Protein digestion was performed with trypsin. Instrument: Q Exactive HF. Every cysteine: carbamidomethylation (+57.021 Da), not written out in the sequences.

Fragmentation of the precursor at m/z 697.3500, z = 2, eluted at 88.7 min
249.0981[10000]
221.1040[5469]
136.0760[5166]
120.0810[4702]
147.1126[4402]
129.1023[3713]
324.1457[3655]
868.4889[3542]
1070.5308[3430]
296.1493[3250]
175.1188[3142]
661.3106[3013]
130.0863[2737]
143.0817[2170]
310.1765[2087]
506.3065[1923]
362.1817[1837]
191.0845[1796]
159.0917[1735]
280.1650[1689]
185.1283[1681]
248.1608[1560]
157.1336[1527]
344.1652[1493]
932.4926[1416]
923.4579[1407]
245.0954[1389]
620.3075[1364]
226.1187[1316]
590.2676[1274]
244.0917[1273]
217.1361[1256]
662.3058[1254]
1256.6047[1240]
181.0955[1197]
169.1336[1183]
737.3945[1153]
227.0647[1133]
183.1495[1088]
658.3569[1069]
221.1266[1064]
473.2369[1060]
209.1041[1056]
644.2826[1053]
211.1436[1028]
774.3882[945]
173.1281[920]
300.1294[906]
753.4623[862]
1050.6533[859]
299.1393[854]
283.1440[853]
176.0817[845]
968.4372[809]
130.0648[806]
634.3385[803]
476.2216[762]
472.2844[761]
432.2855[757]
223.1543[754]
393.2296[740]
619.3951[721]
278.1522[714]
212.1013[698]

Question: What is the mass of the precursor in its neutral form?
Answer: Neutral mass: 1392.685 Da; formula: (m/z − 1.00728) × 2.

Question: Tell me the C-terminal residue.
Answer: K (lysine).

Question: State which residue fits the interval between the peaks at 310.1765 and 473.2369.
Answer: Gap: 163.0604 | Match: tyrosine (Y) | Residue mass: 163.0633

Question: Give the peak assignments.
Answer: 147.1126 is y(1) +K; 310.1765 is y(2) +Y; 473.2369 is y(3) +Y; 620.3075 is y(4) +F; 249.0981 is b(2) +[-17.0265]-QH; 362.1817 is b(3) +L; 476.2216 is b(4) +N; 590.2676 is b(5) +N; 661.3106 is b(6) +A; 774.3882 is b(7) +I; 129.1023 is y(1)-H2O; 130.0863 is y(1)-NH3; 644.2826 is b(6)-NH3; 221.1040 is a(2); 157.1336 is int AI-CO; 185.1283 is int AI; 300.1294 is int NNA; 120.0810 is Imm-F; 136.0760 is Imm-Y

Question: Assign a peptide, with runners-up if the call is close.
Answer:
  [-17.0265]-QHLNNAIFYYK [0.99]

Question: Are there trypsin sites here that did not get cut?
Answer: No missed sites.

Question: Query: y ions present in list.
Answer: y1, y2, y3 and y4.